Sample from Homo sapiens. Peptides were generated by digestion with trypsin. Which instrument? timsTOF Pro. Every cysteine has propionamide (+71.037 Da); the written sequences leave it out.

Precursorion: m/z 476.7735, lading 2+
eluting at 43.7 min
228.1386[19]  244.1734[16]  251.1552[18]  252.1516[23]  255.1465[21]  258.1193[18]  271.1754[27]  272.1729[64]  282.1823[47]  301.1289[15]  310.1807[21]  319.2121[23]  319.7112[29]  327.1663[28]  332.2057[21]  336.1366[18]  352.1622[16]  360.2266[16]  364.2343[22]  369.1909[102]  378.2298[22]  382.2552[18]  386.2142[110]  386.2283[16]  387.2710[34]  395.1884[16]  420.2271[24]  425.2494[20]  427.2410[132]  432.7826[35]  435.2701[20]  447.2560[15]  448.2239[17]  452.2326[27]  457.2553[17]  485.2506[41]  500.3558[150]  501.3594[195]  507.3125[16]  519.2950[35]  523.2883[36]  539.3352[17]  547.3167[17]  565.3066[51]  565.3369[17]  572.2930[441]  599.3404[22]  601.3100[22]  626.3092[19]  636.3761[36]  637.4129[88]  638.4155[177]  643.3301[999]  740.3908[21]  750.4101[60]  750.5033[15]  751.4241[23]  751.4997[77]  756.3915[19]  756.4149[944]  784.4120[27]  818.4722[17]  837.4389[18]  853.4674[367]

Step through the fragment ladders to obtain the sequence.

At charge 2+, a precursor m/z of 476.7735 gives a neutral mass of 951.532 Da.

y series, read from the C-terminus, starting from water plus a proton (19.018):
y2 272.1729: +253.1551 = a mass that would fit P + R
y3 386.2142: +114.0413 = N
y4 572.2930: +186.0788 = W
y5 643.3301: +71.0371 = A
y6 756.4149: +113.0848 = L/I
y7 853.4674: +97.0525 = P
MH+ - last y ion: 99.07 = V

That gives VPLAWN(253.1551 Da); these steps do not settle the rest. I and L are not distinguished.

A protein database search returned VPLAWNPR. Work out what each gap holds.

PR accounts for the 253.1551 gap (calc. 253.154).
The whole peptide comes to 951.529 Da, against 951.532 measured.

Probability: 0.99
Peak annotations: 255.1465 is y_2-NH3 | 272.1729 is y_2 | 282.1823 is int(PLA) | 301.1289 is int(WN) | 369.1909 is y_3-NH3 | 386.2142 is y_3 | 427.2410 is y_7++ | 485.2506 is int(LAWN) | 572.2930 is y_4 | 626.3092 is y_5-NH3 | 643.3301 is y_5 | 756.4149 is y_6 | 853.4674 is y_7